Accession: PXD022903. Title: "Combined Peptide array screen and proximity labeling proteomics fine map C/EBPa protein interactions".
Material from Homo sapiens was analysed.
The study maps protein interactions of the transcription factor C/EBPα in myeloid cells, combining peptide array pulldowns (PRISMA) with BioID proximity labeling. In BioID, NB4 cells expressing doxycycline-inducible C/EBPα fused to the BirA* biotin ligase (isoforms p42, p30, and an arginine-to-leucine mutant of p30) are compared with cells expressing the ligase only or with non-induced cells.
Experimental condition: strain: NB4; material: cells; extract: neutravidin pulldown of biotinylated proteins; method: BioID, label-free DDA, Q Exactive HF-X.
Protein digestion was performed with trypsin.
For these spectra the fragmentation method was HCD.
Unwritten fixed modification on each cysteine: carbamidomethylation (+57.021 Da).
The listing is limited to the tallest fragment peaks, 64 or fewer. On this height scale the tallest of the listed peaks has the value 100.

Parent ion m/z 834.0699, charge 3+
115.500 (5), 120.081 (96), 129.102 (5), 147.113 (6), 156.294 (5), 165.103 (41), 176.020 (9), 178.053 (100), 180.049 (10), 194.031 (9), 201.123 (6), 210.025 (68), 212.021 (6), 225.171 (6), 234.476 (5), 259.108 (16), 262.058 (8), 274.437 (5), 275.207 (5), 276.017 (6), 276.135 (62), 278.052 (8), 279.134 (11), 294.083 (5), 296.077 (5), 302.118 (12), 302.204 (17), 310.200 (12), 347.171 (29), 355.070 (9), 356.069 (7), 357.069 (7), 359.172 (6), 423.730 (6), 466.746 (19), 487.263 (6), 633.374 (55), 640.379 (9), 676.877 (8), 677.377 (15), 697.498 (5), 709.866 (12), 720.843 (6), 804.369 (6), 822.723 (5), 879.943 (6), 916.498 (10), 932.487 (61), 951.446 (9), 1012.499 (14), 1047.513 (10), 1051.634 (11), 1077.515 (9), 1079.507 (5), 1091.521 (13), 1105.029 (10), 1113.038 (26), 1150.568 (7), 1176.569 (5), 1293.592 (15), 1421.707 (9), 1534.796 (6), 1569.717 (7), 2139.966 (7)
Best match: FQAMYTSHLFNLDPSDPNFKK
Est. probability: 0.99
Mods: none
Elemental formula: C115H166N28O33S
Calculated mass: 2499.1893 Da
Precursor mass error: -0.6 ppm
Explained intensity: 44%
Bond coverage: 10 of 20
Protein's organism: Homo sapiens
Measured neutral mass: 2499.188 Da
Order not shown by the fragments: F1-Q2, M4-T6, S7-H8, F10-L12, P14-D16, P17-F19
Interpreted peaks: 120.08 is imm. F; 276.14 is b2; 932.49 is y8; 633.37 is y5; 347.17 is b3; 1113.04 is y19++; 466.75 is y8++; 259.11 is b2-NH3; 1047.51 is y9; 1421.71 is y12; 1077.52 is y18++; 1534.80 is y13; 487.26 is internal-PNFK; 147.11 is y1; 359.17 is internal-PNF; 879.94 is y15++; 1079.51 is b9; 275.21 is y2; 129.10 is y1-H2O